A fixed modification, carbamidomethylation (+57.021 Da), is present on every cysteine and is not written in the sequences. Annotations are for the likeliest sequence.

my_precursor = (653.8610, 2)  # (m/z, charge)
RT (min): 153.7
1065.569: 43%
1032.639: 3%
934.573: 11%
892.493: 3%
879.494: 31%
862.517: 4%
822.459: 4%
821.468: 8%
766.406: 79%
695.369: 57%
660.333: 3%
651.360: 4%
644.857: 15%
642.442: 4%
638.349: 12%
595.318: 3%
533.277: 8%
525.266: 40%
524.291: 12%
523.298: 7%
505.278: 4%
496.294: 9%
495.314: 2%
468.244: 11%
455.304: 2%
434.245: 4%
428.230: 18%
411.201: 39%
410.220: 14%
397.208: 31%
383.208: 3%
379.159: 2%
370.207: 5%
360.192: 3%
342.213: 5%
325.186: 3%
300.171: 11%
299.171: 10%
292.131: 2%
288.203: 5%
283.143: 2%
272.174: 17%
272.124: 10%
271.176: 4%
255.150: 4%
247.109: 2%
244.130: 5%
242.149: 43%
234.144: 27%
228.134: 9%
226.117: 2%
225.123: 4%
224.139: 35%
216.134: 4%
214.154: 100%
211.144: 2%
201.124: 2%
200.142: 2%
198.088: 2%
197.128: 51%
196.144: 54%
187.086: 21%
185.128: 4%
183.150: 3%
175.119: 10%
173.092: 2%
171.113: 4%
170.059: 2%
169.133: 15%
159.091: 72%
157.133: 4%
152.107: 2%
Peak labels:
234.14: y2 +SK
397.21: y3 +Y
468.24: y4 +A
525.27: y5 +G
638.35: y6 +L
695.37: y7 +G
766.41: y8 +A
879.49: y9 +L
1065.57: y10 +W
242.15: b2 +QI
428.23: b3 +W
216.13: y2-H2O
224.14: b2-H2O
225.12: b2-NH3
410.22: b3-H2O
411.20: b3-NH3
523.30: b4-H2O
524.29: b4-NH3
595.32: b5-NH3
651.36: b6-H2O
821.47: b8-H2O
892.49: b9-H2O
214.15: a2
644.86: precursor-H2O²⁺
157.13: int(LA-CO)
171.11: int(GL)
185.13: int(LA)
228.13: int(GLG)
272.17: int(IW-CO)
292.13: int(GAY)
299.17: int(AGLG)
300.17: int(IW)
379.16: int(GAYS)
159.09: Imm-W
What it could be:
  QIWLAGLGAYSK, 99%
PTMs: none | Mass error: -0.5 ppm | Matched intensity: 73% | Cleavages seen: 9 of 11 | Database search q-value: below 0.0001 | Protein: Polyhydroxyalkanoate synthesis protein PhaF (phaF, Q9HUC3) | Species: Pseudomonas aeruginosa

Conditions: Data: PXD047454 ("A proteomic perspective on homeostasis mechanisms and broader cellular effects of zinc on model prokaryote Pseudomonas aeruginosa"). Sample species: Pseudomonas aeruginosa PAO1. The sample: material: cells; medium: M9 minimal medium; time: 16 h (mid-log phase). Protease for the digest: trypsin. What were the spectra measured on? Q Exactive.